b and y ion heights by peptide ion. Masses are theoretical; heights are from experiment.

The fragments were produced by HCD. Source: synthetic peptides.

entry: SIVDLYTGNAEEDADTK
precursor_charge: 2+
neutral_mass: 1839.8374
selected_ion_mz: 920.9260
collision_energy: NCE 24
mz_array: [147.113,201.123,248.160,300.192,363.187,415.219,434.225,528.303,549.251,575.747,657.278,678.294,691.366,713.820,771.334,792.414,807.337,820.868,849.435,877.410,878.374,963.478,992.417,1034.515,1049.438,1150.486,1163.558,1292.600,1313.549,1407.627,1426.633,1478.665,1541.660,1593.692,1640.729,1694.739]
intensity_array: [31,420,125,151,90,410,79,340,112,10,55,110,151,63,29,120,147,160,22,8,160,18,157,54,701,999,21,11,885,13,137,17,246,15,69,7]
assignment: ["y1","b2","y2","b3","y3","b4","y4","b5","y5","y11++","y12++","y6","b6","y13++","y14++","b7","y7","y15++","b8","y16++","y8","b9","y9","b10","y10","y11","b11","b12","y12","b13","y13","b14","y14","b15","y15","b16"]

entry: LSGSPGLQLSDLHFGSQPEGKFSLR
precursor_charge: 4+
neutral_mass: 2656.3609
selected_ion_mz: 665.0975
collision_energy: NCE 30
mz_array: [175.119,201.123,258.145,345.177,354.214,467.261,497.256,499.251,522.303,534.951,574.807,602.304,603.317,639.999,653.344,676.852,682.685,707.420,720.380,739.387,740.394,745.381,771.738,800.748,801.923,859.436,902.952,933.515,959.495,1023.524,1080.066,1108.577,1157.103,1205.627,1352.696]
intensity_array: [68,263,54,104,25,97,47,21,75,78,53,20,59,49,29,153,36,79,38,51,47,81,999,32,98,61,166,183,158,124,42,60,31,41,31]
assignment: ["y1","b2","b3","b4","y6++","y8++","y13+++","b6","y4","y14+++","y10++","y16+++","y11++","y17+++","b13++","y12++","y18+++","y6","y19+++","y20+++","b8","y13++","y21+++","y22+++","y14++","y15++","y16++","y8","y17++","y18++","y19++","y20++","y21++","y11","y12"]

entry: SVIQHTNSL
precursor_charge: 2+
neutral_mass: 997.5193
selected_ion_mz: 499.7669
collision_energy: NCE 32
mz_array: [110.071,132.102,187.108,219.134,300.192,333.177,406.717,428.250,434.220,434.225,565.309,571.283,699.342,780.400,812.426,867.432,911.495]
intensity_array: [170,351,999,392,90,14,73,22,77,77,111,764,238,128,917,127,16]
assignment: ["imm(H)","y1","b2","y2","b3","y3","y7++","b4","b8++","y4","b5","y5","y6","b7","y7","b8","y8"]

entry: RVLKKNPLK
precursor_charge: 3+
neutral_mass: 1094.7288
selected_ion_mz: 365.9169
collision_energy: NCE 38
mz_array: [147.113,256.177,260.197,313.229,357.250,369.261,370.250,471.293,497.356,625.451,739.494]
intensity_array: [999,817,418,274,746,769,556,243,713,409,197]
assignment: ["y1","b2","y2","b5++","y3","b3","b6++","y4","b4","b5","b6"]

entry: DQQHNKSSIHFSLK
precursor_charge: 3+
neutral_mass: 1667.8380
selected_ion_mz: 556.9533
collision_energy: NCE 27
mz_array: [147.113,244.093,260.197,316.182,347.229,372.151,372.724,376.178,419.694,459.756,494.297,509.210,580.825,588.281,631.356,649.354,661.815,713.383,744.440,751.348,761.873,831.472,838.380,918.504,1038.496]
intensity_array: [998,629,183,323,127,96,100,154,275,332,347,137,357,503,595,999,233,519,148,102,535,343,331,281,103]
assignment: ["y1","b2","y2","y5++","y3","b3","y6++","b6++","b7++","y8++","y4","b4","y10++","b10++","y5","y11++","b11++","y12++","y6","b6","b13++","y7","b7","y8","b9"]

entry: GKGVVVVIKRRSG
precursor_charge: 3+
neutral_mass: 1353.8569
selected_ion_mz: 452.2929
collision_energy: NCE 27
mz_array: [186.124,243.145,342.214,408.264,441.282,457.798,507.333,556.867,585.378]
intensity_array: [92,10,11,4,17,24,133,77,999]
assignment: ["b2","b3","b4","y7++","b5","y8++","y9++","y10++","y11++"]

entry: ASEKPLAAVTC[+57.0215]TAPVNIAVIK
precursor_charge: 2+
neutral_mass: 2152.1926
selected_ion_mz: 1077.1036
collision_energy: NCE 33
mz_array: [147.113,159.076,260.197,288.119,359.265,416.214,430.302,513.267,543.386,626.351,657.429,697.388,768.425,805.914,853.551,862.456,867.493,869.500,924.588,933.548,968.541,1025.635,1185.666,1229.620,1286.714,1300.657,1385.782,1456.819,1527.856,1737.993]
intensity_array: [278,102,391,135,302,294,541,253,117,281,329,464,357,126,997,362,562,130,370,158,172,195,245,105,999,480,461,599,333,655]
assignment: ["y1","b2","y2","b3","y3","b4","y4","b5","y5","b6","y6","b7","b8","b16++","y8","b17++","b9","y17++","y9","y18++","b10","y10","y11","b12","y12","b13","y13","y14","y15","y17"]

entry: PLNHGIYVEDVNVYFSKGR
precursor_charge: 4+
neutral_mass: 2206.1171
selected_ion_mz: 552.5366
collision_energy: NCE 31
mz_array: [175.119,211.144,224.137,231.627,232.140,260.137,297.672,316.679,325.187,360.235,379.203,398.211,428.737,447.267,447.745,462.246,485.759,512.267,519.267,535.293,569.780,592.807,594.336,619.314,628.320,632.352,657.328,666.334,676.336,706.862,725.870,757.399,788.394,795.415,856.468,894.483,970.510,1023.526,1069.579,1138.553,1184.606,1237.621,1313.648,1351.664]
intensity_array: [60,43,12,143,111,284,84,187,51,76,165,254,78,423,77,57,201,85,377,182,574,255,772,84,9,483,469,11,121,233,42,999,141,424,228,119,260,38,44,138,60,30,48,22]
assignment: ["y1","b2","y4++","b4++","y2","b5++","y5++","b6++","b3","y3","y6++","b7++","y7++","y4","b8++","b4","y8++","b9++","b5","y9++","b10++","y10++","y5","b11++","y16+++","b6","y11++","y17+++","b12++","y12++","b13++","y6","y13++","b7","y7","b8","y8","b9","y9","b10","y10","b11","y11","b12"]

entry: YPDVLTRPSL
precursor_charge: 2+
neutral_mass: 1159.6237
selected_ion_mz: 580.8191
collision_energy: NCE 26
mz_array: [132.102,261.123,316.187,376.150,472.288,475.219,499.287,515.272,573.336,588.303,686.420,689.350,785.488,845.452,900.515,997.568]
intensity_array: [16,121,100,157,61,127,999,24,278,59,440,17,178,81,478,168]
assignment: ["y1","b2","y3","b3","y4","b4","y9++","b9++","y5","b5","y6","b6","y7","b7","y8","y9"]

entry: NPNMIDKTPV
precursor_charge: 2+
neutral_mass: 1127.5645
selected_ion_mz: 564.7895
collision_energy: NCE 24
mz_array: [118.086,212.103,215.139,316.187,326.146,444.282,457.186,457.724,459.242,506.250,507.768,559.309,570.270,672.393,685.297,803.433,813.392,914.440,917.476]
intensity_array: [12,118,999,85,44,38,90,48,46,97,406,144,68,196,27,108,87,654,64]
assignment: ["y1","b2","y2","y3","b3","y4","b4","b8++","y8++","b9++","y9++","y5","b5","y6","b6","y7","b7","b8","y8"]

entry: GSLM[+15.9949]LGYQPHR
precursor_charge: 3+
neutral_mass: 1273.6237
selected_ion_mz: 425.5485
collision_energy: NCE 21
mz_array: [145.061,175.119,205.119,258.145,269.148,312.178,350.680,379.191,405.180,409.231,435.733,509.250,518.264,537.289,565.792,575.286,700.353,738.349,757.374,870.458]
intensity_array: [73,73,91,69,29,39,59,434,109,999,555,806,50,135,363,36,56,40,209,75]
assignment: ["b2","y1","y3++","b3","y4++","y2","y5++","y6++","b4","y3","y7++","y8++","b5","y4","y9++","b6","y5","b7","y6","y7"]